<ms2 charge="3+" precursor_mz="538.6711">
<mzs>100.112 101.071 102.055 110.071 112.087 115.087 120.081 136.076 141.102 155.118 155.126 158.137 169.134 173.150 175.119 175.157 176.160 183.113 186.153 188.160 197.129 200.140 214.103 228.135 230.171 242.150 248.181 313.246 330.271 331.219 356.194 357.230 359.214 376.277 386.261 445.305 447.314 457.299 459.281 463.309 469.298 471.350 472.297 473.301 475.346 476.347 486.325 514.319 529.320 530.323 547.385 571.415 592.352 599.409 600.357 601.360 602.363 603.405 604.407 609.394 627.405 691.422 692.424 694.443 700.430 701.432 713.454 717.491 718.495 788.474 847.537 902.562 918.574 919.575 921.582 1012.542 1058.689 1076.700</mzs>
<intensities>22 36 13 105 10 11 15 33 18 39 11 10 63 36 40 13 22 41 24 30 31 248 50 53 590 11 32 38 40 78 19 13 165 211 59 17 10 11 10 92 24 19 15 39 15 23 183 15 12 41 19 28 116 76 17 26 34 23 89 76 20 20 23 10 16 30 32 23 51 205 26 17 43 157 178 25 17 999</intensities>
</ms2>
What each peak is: y1 at 376.277, y2 at 463.309, y3 at 592.352, y4 at 691.422, y5 at 788.474, b2 at 228.135, b3 at 356.194, b4 at 713.454, b4^2+ at 357.230, a2 at 200.140, Q immonium at 101.071, E immonium at 102.055, cleaved tag at 230.171
Assignment: NIQK[+229.1629]LPVESK[+229.1629] (confident)
Mods: a TMT 6/10/11-plex tag on K4 and a TMT 6/10/11-plex tag on K10
Precursor mass error: -0.2 ppm
Backbone bonds with an ion: 8 of 9
From protein: Proliferation marker protein Ki-67 (MKI67, P46013)
Protein's organism: Homo sapiens
Precursor neutral mass: 1612.991 Da

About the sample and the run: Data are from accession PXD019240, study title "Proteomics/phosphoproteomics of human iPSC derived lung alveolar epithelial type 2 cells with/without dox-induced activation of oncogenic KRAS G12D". Species sampled: Homo sapiens. Proteins were digested with trypsin. Spectra were acquired on Q Exactive HF-X. Fragment m/z values are singly charged equivalents where a charge could be assigned, and as recorded otherwise.